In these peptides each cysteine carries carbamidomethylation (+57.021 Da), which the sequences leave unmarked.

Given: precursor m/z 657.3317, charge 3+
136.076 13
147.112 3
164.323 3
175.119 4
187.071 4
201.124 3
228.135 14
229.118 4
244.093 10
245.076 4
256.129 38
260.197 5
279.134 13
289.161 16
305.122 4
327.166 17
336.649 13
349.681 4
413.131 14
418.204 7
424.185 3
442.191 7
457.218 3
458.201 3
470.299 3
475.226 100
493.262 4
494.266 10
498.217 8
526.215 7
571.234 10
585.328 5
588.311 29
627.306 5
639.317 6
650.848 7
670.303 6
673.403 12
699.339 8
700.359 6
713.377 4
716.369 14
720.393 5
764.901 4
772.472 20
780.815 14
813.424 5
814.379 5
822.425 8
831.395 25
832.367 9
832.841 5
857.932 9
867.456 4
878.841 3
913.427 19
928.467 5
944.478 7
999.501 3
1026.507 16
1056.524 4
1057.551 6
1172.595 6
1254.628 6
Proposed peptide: [Formyl]-NLADEVKDLLDQIGEGGR
Match probability: 0.85
Next best: none found
PTMs: formylation on the N-terminus
Molecular formula: C82H136N24O32
Theoretical neutral mass: 1968.9752 Da
Precursor error: -1.0 ppm
Matched intensity: 64%
Backbone bonds with an ion: 15 of 17
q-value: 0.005
Protein's organism: Psylliodes chrysocephalus
Residues the ladder does not order: N1-L2
Annotated peaks: y5 (475.226), b2 (256.129), y6 (588.311), y8 (831.395), b8 (913.427), b3 (327.166), b9 (1026.507), y3 (289.161), y7 (716.369), a2 (228.135), DQ internal (244.093), b5 (571.234), y16++ (857.932), y7-NH3 (699.339), y4 (418.204), y12++ (650.848), y9 (944.478), b4 (442.191), b6 (670.303), y11 (1172.595), b11 (1254.628), EV internal (229.118), y1 (175.119), DE internal (245.076), AD internal (187.071), y7-H2O++ (349.681), y14++ (764.901), y5-NH3 (458.201), EV-CO internal (201.124), b8++ (457.218), b4-H2O (424.185), KDLL internal (470.299)

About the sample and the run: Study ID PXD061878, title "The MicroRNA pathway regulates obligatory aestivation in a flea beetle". This sample is of Psylliodes chrysocephalus origin. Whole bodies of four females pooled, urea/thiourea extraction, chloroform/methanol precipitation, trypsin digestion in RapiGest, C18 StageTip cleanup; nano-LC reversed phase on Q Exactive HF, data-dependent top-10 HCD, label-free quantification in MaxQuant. Conditions of this sample: material: whole body, adult females (pool of 4). Digestion was done with trypsin. Fragmentation type: HCD.